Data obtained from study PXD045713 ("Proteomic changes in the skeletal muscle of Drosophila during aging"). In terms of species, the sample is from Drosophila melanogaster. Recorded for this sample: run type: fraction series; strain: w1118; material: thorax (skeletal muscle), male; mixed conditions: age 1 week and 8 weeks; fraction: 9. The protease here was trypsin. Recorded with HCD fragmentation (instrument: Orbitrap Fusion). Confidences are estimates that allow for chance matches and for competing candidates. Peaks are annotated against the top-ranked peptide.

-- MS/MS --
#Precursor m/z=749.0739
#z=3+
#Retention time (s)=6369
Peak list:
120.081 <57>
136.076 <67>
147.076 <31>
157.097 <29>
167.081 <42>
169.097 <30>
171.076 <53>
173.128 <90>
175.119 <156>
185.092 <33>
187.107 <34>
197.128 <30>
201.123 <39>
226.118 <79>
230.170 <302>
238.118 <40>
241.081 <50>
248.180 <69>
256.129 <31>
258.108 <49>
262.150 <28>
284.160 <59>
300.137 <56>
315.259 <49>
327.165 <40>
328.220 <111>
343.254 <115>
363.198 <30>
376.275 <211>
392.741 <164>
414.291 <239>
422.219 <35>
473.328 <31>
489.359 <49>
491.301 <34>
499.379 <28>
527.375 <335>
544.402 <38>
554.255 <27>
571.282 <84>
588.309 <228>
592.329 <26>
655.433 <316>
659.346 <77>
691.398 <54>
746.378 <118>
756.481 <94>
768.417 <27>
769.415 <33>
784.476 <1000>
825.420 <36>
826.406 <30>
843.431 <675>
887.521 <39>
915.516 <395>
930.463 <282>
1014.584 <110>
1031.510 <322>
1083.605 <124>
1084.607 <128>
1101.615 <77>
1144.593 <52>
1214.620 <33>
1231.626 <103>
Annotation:
* 175.119 = y1
* 262.150 = y2
* 363.198 = y3
* 588.309 = y5
* 659.346 = y6
* 746.378 = y7
* 843.431 = y8
* 422.219 = y8++
* 930.463 = y9
* 1031.510 = y10
* 1144.593 = y11
* 1231.626 = y12
* 343.254 = b1
* 414.291 = b2
* 527.375 = b3
* 655.433 = b4
* 784.476 = b5
* 915.516 = b6
* 1014.584 = b7
* 1101.615 = b8
* 571.282 = y5-NH3
* 825.420 = y8-H2O
* 826.406 = y8-NH3
* 1083.605 = b8-H2O
* 315.259 = a1
* 499.379 = a3
* 756.481 = a5
* 887.521 = a6
* 157.097 = int(SP-CO)
* 167.081 = int(SP-H2O)
* 169.097 = int(AP)
* 173.128 = int(SL-CO)
* 185.092 = int(SP)
* 187.107 = int(VS)
* 201.123 = int(SL)
* 226.118 = int(PQ)
* 238.118 = int(PSA-H2O)
* 256.129 = int(PSA)
* 258.108 = int(QE)
* 327.165 = int(PQT)
* 230.170 = cleaved tag
* 1084.607 = b8-H2O isotope
Proposed sequence: [+229.1629]-LAIQEMVSLTSPSAPQTSR
ID confidence: 0.99
PTMs: a TMT 6/10/11-plex tag on the N-terminus; Formula: C93[13C]4H166N25[15N]O32S; Explained intensity: 82%; Bond coverage: 17 of 18; Species: Drosophila melanogaster; Precursor neutral mass: 2244.200 Da